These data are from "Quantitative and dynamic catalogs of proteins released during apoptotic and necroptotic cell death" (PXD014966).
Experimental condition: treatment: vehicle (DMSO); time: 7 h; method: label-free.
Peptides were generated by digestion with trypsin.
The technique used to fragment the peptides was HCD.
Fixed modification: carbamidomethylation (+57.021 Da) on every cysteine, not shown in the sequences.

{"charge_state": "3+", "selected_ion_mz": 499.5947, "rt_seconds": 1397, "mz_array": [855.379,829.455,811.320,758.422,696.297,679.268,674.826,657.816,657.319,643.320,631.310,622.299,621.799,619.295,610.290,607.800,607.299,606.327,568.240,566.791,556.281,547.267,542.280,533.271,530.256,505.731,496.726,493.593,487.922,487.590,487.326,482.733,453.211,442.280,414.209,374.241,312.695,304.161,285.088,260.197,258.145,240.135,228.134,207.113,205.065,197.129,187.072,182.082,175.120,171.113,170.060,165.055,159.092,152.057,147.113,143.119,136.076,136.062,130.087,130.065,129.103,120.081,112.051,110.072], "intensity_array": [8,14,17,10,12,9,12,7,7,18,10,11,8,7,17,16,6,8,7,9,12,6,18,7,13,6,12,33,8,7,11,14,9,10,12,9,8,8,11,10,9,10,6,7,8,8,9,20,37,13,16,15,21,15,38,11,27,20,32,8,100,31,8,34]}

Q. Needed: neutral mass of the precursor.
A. The calculation (m/z − 1.00728) × 3 returns 1495.762 Da.

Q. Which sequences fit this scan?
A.
1. EGVKTENDHINLK, firm

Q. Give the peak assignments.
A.
- 129.10: y1-H2O+
- 147.11: y1+
- 110.07: imm. H
- 493.59: precursor-H2O+++
- 130.09: y1-NH3+
- 542.28: y9++
- 610.29: b11-H2O++
- 496.73: b9-H2O++
- 487.33: y4+
- 260.20: y2+
- 187.07: b2+
- 258.15: b5++
- 374.24: y3+
- 312.70: y5++
- 606.33: y10++
- 855.38: b8-H2O+
- 533.27: y9-H2O++
- 619.30: b11++
- 505.73: b9++

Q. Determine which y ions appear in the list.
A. y1, y2, y3, y4, y5, y9 and y10.

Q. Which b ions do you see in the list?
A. b2, b5, b9 and b11.

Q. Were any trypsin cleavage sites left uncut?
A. 1, on the C-terminal side of K4.